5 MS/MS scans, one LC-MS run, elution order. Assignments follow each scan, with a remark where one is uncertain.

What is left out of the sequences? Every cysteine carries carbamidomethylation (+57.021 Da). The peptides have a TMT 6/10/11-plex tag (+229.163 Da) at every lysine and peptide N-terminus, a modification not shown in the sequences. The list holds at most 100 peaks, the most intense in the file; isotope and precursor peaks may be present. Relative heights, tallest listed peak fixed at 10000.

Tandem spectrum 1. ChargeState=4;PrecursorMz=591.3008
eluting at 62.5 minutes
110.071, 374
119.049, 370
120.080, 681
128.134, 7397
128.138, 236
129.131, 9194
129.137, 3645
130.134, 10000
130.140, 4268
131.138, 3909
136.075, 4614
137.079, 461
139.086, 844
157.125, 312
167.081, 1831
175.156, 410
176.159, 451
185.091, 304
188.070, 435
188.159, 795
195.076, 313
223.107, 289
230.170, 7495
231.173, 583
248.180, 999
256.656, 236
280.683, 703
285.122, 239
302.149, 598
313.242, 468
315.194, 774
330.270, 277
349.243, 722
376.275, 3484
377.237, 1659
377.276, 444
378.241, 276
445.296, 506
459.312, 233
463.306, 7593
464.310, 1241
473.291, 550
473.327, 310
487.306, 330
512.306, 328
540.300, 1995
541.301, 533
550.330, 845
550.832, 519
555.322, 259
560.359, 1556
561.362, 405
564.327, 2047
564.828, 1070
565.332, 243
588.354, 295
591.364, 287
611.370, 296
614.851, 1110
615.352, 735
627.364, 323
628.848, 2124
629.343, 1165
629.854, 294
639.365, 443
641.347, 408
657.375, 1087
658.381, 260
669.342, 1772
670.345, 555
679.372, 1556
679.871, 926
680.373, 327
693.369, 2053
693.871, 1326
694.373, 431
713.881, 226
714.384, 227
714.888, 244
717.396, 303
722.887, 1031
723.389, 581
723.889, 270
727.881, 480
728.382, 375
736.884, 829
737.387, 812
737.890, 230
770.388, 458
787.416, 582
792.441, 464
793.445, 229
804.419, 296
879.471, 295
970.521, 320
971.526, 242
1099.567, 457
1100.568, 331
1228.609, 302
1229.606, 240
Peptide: FYETKEESYS[Phospho]PSK
Probability: 0.99
Precursor error: -0.4 ppm
Backbone bonds with an ion: 11 of 12
Interpreted peaks: 120.080 is immonium F | 128.134 is reporter | 128.138 is reporter | 129.131 is reporter | 129.137 is reporter | 130.134 is reporter | 130.140 is reporter | 131.138 is reporter | 136.075 is immonium Y | 137.079 is immonium Y isotope | 167.081 is PS-18 internal | 185.091 is PS internal | 230.170 is tag ion | 231.173 is tag ion isotope | 280.683 is y3^2 | 315.194 is y4-98^2 | 349.243 is a1 | 376.275 is y1 | 377.237 is b1 | 377.276 is y1 isotope | 378.241 is b1 isotope | 445.296 is y2-18 | 459.312 is TK internal | 463.306 is y2 | 464.310 is y2 isotope | 487.306 is KE internal | 512.306 is a2 | 540.300 is b2 | 541.301 is b2 isotope | 555.322 is b5-18^2 | 560.359 is y3 | 561.362 is y3 isotope | 564.327 is b5^2 | 564.828 is b5^2 isotope | 565.332 is b5^2 2nd isotope | 588.354 is ETK internal | 628.848 is b6^2 | 641.347 is a3 | 669.342 is b3 | 670.345 is b3 isotope | 693.369 is b7^2 | 693.871 is b7^2 isotope | 694.373 is b7^2 2nd isotope | 717.396 is ETKE internal | 727.881 is b8-18^2 | 728.382 is b8-18^2 isotope | 736.884 is b8^2 | 737.387 is b8^2 isotope | 737.890 is b8^2 2nd isotope | 770.388 is b4 | 792.441 is y5-98 | 793.445 is y5-98 isotope | 879.471 is y6-98

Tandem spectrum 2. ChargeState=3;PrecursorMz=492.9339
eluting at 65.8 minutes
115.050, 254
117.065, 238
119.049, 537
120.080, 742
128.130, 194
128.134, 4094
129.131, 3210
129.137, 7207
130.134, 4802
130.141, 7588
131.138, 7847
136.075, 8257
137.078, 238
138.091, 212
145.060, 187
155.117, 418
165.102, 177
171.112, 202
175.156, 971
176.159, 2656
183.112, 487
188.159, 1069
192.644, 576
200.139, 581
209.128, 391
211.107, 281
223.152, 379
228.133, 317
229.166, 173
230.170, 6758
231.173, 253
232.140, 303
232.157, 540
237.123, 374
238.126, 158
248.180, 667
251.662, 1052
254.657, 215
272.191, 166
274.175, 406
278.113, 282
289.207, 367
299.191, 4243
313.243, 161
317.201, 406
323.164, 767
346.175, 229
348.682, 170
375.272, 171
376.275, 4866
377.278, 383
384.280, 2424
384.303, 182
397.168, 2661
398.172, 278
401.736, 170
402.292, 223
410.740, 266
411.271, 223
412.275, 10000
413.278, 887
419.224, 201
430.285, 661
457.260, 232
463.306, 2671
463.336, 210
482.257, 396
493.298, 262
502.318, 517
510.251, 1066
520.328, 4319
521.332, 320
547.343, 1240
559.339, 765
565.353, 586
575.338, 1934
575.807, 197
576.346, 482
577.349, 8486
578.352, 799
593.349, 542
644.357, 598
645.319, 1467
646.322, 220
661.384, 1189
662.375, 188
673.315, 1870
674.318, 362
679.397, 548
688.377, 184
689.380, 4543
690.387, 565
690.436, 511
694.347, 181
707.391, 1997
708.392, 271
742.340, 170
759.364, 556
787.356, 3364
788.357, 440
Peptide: S[Phospho]LYNLGGSK
Probability: 0.99
Precursor error: +0.5 ppm
Backbone bonds with an ion: 8 of 8
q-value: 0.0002
Interpreted peaks: 115.050 is GG internal | 117.065 is GS-28 internal | 128.130 is reporter | 128.134 is reporter | 129.131 is reporter | 129.137 is reporter | 130.134 is reporter | 130.141 is reporter | 131.138 is reporter | 136.075 is immonium Y | 137.078 is immonium Y isotope | 145.060 is GS internal | 171.112 is LG internal | 200.139 is NL-28 internal | 223.152 is y2-18^2 | 228.133 is NL internal | 230.170 is tag ion | 231.173 is tag ion isotope | 232.157 is y2^2 | 251.662 is y3-18^2 | 278.113 is YN internal | 376.275 is y1 | 377.278 is y1 isotope | 397.168 is b1 | 398.172 is b1 isotope | 412.275 is b2-98 | 413.278 is b2-98 isotope | 463.306 is y2 | 482.257 is a2 | 502.318 is y3-18 | 510.251 is b2 | 520.328 is y3 | 521.332 is y3 isotope | 559.339 is y4-18 | 575.338 is b3-98 | 576.346 is b3-98 isotope | 577.349 is y4 | 578.352 is y4 isotope | 645.319 is a3 | 646.322 is a3 isotope | 673.315 is b3 | 674.318 is b3 isotope | 689.380 is b4-98 | 690.387 is b4-98 isotope | 690.436 is y5 | 759.364 is a4 | 787.356 is b4 | 788.357 is b4 isotope

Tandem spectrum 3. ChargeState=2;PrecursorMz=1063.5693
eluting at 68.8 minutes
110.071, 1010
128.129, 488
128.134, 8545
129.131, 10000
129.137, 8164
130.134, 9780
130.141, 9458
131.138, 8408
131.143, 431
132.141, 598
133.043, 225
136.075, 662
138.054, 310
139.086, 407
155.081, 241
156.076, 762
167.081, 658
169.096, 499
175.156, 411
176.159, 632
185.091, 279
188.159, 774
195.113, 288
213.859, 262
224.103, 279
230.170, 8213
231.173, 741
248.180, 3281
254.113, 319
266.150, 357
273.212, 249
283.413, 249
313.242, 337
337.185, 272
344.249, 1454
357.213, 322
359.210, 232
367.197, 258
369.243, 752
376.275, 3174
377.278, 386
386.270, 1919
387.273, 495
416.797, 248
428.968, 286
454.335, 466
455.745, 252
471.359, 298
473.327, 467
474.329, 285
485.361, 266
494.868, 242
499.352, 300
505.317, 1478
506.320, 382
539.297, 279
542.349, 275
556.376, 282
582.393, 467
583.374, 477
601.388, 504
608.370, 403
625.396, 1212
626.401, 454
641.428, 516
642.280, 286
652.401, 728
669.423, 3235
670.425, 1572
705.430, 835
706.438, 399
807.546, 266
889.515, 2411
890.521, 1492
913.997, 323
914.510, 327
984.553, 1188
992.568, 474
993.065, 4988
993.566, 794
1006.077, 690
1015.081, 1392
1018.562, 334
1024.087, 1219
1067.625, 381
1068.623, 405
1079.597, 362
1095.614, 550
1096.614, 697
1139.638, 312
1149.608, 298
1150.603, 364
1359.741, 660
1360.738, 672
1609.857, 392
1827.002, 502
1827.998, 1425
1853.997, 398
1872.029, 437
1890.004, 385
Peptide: RITS[Phospho]PLMEPSSIEK
Probability: 0.95
Precursor error: -0.9 ppm
Backbone bonds with an ion: 9 of 13
Interpreted peaks: 128.129 is reporter | 128.134 is reporter | 129.131 is reporter | 129.137 is reporter | 130.134 is reporter | 130.141 is reporter | 131.138 is reporter | 131.143 is reporter | 132.141 is reporter isotope | 230.170 is tag ion | 231.173 is tag ion isotope | 376.275 is y1 | 377.278 is y1 isotope | 386.270 is b1 | 387.273 is b1 isotope | 471.359 is a2 | 499.352 is b2 | 505.317 is y2 | 506.320 is y2 isotope | 582.393 is b3-18 | 583.374 is b3-17 | 669.423 is b4-98 | 670.425 is b4-98 isotope | 705.430 is y4 | 706.438 is y4 isotope | 889.515 is y6 | 890.521 is y6 isotope | 1018.562 is y7 | 1139.638 is b8-98 | 1149.608 is y8 | 1150.603 is y8 isotope | 1359.741 is y10 | 1360.738 is y10 isotope

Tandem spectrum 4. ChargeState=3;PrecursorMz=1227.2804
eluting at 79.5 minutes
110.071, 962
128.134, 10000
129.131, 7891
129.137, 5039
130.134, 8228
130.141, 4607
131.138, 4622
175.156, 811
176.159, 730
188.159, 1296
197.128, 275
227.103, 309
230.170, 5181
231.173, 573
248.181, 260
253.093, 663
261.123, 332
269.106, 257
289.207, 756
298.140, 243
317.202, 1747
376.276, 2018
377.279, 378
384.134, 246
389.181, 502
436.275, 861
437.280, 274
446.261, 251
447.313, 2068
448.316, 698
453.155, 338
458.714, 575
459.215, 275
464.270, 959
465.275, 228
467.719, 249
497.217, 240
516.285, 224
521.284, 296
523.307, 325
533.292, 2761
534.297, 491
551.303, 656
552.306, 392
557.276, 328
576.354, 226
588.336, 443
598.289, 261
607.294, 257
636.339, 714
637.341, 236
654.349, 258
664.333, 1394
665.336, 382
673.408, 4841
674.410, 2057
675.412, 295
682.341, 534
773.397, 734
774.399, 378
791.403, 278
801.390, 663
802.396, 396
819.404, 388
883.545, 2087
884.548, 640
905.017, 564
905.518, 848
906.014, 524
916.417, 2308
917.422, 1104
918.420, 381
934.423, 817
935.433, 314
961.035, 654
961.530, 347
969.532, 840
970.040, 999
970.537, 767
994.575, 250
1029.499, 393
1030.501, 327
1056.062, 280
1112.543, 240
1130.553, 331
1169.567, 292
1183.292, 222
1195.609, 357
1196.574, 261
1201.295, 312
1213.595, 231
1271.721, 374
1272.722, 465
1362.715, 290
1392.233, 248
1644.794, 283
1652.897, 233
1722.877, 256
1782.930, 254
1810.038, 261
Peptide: SFSMHDLT[Phospho]TIQGDEPVGQRPYQPLPEAK
Probability: 0.70
Other contenders: SFSMHDLTT[Phospho]IQGDEPVGQRPYQPLPEAK (confidence 0.25)
Too few site-determining ions to place the modification firmly.
Interpreted peaks (best match): 110.071 is immonium H | 128.134 is reporter | 129.131 is reporter | 129.137 is reporter | 130.134 is reporter | 130.141 is reporter | 131.138 is reporter | 197.128 is PV internal | 227.103 is EP internal | 230.170 is tag ion | 231.173 is tag ion isotope | 253.093 is HD internal | 261.123 is PY internal | 269.106 is MH internal | 289.207 is a1 | 298.140 is PEA internal | 317.202 is b1 | 376.276 is y1 | 377.279 is y1 isotope | 384.134 is MHD internal | 389.181 is PYQ internal | 436.275 is a2 | 437.280 is a2 isotope | 446.261 is b2-18 | 447.313 is y2 | 448.316 is y2 isotope | 458.714 is b6-18^2 | 459.215 is b6-18^2 isotope | 464.270 is b2 | 465.275 is b2 isotope | 467.719 is b6^2 | 497.217 is MHDL internal | 523.307 is a3 | 533.292 is b3-18 | 534.297 is b3-18 isotope | 551.303 is b3 | 552.306 is b3 isotope | 576.354 is y3 | 654.349 is a4 | 664.333 is b4-18 | 665.336 is b4-18 isotope | 673.408 is y4 | 674.410 is y4 isotope | 675.412 is y4 2nd isotope | 682.341 is b4 | 791.403 is a5 | 801.390 is b5-18 | 802.396 is b5-18 isotope | 819.404 is b5 | 883.545 is y6 | 884.548 is y6 isotope | 905.017 is y14^2 | 905.518 is y14^2 isotope | 906.014 is y14^2 2nd isotope | 916.417 is b6-18 | 917.422 is b6-18 isotope | 918.420 is b6-18 2nd isotope | 934.423 is b6 | 935.433 is b6 isotope | 969.532 is y15^2 | 970.040 is y15^2 isotope | 970.537 is y15^2 2nd isotope | 994.575 is y7-17 | 1029.499 is b7-18 | 1030.501 is b7-18 isotope | 1130.553 is b8-98 | 1271.721 is y9 | 1272.722 is y9 isotope | 1644.794 is b13-98

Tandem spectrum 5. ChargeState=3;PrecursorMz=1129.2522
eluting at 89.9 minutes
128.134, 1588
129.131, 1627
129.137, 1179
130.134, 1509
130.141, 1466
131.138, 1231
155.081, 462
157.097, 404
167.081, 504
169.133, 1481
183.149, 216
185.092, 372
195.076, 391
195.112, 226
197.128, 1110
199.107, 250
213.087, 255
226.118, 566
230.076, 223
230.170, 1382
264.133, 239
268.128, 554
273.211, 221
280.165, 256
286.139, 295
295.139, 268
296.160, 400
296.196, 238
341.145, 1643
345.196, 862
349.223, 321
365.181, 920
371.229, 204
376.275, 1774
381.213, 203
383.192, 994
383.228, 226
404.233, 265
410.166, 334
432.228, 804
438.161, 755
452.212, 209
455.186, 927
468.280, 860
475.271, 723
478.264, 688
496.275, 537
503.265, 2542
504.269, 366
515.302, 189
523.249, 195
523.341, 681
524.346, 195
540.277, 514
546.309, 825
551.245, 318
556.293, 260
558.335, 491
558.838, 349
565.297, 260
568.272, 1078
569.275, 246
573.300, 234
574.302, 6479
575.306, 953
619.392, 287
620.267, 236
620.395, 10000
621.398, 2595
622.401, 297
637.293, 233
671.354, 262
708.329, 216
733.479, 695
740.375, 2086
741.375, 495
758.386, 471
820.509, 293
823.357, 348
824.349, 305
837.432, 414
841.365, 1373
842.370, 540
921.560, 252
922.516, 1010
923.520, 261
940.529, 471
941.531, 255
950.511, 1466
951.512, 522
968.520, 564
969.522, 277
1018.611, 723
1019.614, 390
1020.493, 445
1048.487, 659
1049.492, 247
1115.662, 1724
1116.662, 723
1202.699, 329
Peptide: DSAAPSPIPGADNLSADPVVS[Phospho]PPTSIPFK
Probability: 0.55
Other contenders: DSAAPSPIPGADNLS[Phospho]ADPVVSPPTSIPFK (confidence 0.30); DSAAPS[Phospho]PIPGADNLSADPVVSPPTSIPFK (confidence 0.15)
Too few site-determining ions to place the modification firmly.
Interpreted peaks (best match): 128.134 is reporter | 129.131 is reporter | 129.137 is reporter | 130.134 is reporter | 130.141 is reporter | 131.138 is reporter | 155.081 is PG internal | 157.097 is PS-28 internal | 167.081 is PS-18 internal | 169.133 is PV-28 internal | 185.092 is PS internal | 195.112 is PP internal | 197.128 is PV internal | 199.107 is PT internal | 213.087 is DP internal | 226.118 is PGA internal | 230.076 is DN internal | 230.170 is tag ion | 268.128 is PTS-18 internal | 286.139 is PTS internal | 296.160 is PPT internal | 296.196 is PVV internal | 341.145 is PGAD internal | 345.196 is b1 | 376.275 is y1 | 383.192 is ADPV internal | 404.233 is a2 | 432.228 is b2 | 455.186 is PGADN internal | 475.271 is a3 | 496.275 is PPTSI internal | 503.265 is b3 | 504.269 is b3 isotope | 523.341 is y2 | 524.346 is y2 isotope | 546.309 is a4 | 556.293 is b4-18 | 558.335 is y8^2 | 558.838 is y8^2 isotope | 568.272 is PGADNL internal | 569.275 is PGADNL internal isotope | 574.302 is b4 | 575.306 is b4 isotope | 620.395 is y3 | 621.398 is y3 isotope | 622.401 is y3 2nd isotope | 671.354 is b5 | 733.479 is y4 | 740.375 is b6-18 | 741.375 is b6-18 isotope | 758.386 is b6 | 820.509 is y5 | 837.432 is b7-18 | 921.560 is y6 | 940.529 is a8 | 941.531 is a8 isotope | 950.511 is b8-18 | 951.512 is b8-18 isotope | 968.520 is b8 | 969.522 is b8 isotope | 1018.611 is y7 | 1019.614 is y7 isotope | 1115.662 is y8 | 1116.662 is y8 isotope

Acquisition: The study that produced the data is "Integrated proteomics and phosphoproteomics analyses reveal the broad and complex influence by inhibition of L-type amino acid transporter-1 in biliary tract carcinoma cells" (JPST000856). The sample was prepared from Homo sapiens. Sample details: strain: KKU-213; material: biliary tract cancer cells; extract: IMAC phosphopeptide enrichment. Proteins were subjected to digestion with trypsin. Mass spectrometer: Q Exactive.